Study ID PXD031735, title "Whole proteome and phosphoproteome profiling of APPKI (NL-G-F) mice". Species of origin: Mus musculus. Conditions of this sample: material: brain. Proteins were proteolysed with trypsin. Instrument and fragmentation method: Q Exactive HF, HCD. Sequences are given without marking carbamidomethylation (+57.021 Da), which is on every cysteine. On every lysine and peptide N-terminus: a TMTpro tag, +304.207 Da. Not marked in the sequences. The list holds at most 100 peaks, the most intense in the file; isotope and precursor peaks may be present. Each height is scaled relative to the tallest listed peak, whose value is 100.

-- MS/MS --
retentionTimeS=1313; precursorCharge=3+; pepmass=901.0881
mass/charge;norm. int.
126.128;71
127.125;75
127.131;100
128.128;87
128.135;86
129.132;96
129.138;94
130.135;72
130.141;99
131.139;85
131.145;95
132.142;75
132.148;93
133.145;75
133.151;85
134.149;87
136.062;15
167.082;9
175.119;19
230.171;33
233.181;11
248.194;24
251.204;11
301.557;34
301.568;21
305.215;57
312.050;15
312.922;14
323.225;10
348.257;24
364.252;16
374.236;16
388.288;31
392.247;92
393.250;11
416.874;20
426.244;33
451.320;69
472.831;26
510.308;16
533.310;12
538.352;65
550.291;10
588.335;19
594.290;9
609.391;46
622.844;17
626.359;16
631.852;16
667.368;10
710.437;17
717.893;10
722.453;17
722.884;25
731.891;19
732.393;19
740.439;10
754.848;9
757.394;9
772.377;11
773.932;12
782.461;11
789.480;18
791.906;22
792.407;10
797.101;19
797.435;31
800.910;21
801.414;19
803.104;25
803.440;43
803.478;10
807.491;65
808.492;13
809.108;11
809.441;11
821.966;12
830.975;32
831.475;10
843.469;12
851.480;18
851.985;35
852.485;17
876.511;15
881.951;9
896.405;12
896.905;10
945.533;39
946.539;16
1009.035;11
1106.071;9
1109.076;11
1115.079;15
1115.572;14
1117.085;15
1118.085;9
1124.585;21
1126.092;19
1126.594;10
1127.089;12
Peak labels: y1 = 451.32, y2 = 538.35, y3 = 609.39, y4 = 710.44, y5 = 807.49, b1 = 392.25, b3 = 626.36, b4 = 782.46, y5-H2O = 789.48, y6-H3PO4 = 876.51, b5-H3PO4 = 851.48, b5-H3PO4++ = 426.24, b8-H3PO4++ = 588.34, b9-H3PO4++ = 631.85, b10-H3PO4++ = 667.37, b11-H3PO4++ = 731.89, a1 = 364.25, whole tag = 305.22, reporter ion = 126.13, reporter ion = 127.13, reporter ion = 127.13, reporter ion = 128.13, reporter ion = 128.14, reporter ion = 129.13, reporter ion = 129.14, reporter ion = 130.14, reporter ion = 130.14, reporter ion = 131.14, reporter ion = 131.15, reporter ion = 132.14, reporter ion = 132.15, reporter ion = 133.15, reporter ion = 133.15, reporter ion = 134.15, b1 13C = 393.25, b11-H3PO4++ 13C = 732.39, y5 13C = 808.49, b5-H3PO4 13C = 852.49
Shortlist: {"SPHRS(ph)PVQSAES(ph)S(ph)PTASK": "85%"}
Modified residues: phosphorylation on S5, phosphorylation on S12 and phosphorylation on S13; Chemical formula: C92[13C]14H178N27[15N]4O44P3; Theoretical neutral mass: 2700.2208 Da